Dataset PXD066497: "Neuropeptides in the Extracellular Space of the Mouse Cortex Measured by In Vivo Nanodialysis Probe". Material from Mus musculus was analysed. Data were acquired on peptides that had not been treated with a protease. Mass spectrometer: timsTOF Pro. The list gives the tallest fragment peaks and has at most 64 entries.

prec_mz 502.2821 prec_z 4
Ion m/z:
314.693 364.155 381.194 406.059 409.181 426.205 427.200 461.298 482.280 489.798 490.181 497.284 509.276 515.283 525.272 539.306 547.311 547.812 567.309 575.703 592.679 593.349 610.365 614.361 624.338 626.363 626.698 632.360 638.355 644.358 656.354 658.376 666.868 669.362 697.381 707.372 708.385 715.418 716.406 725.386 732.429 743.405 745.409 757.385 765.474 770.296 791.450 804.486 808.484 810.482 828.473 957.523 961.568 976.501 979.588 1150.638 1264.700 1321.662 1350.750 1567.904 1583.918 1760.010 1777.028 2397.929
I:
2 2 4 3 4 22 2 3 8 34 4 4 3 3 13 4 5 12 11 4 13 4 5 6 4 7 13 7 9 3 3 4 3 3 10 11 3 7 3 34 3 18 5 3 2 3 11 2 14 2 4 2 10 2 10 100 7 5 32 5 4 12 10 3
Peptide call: ETGRVLSIGDGIARVHGLR [99%]
Modified residues: none | Molecular formula: C85H148N30O26 | Mass error: -9.4 ppm | Matched intensity: 62% | Backbone bonds with an ion: 9 of 18
Fragment ions: y11 1150.638, b7-18 725.386, y9^2 489.798, y13 1350.750, b4-18 426.205, b7 743.405, y7 808.484, y18^3 13C 626.698, b5-18 525.272, y17^3 592.679, y11-17^2 567.309, y9-17 961.568, b6-18 638.355, y4 482.280, y12^2 632.360, y18^3 626.363, y10^2 547.311, y13-18^2 666.868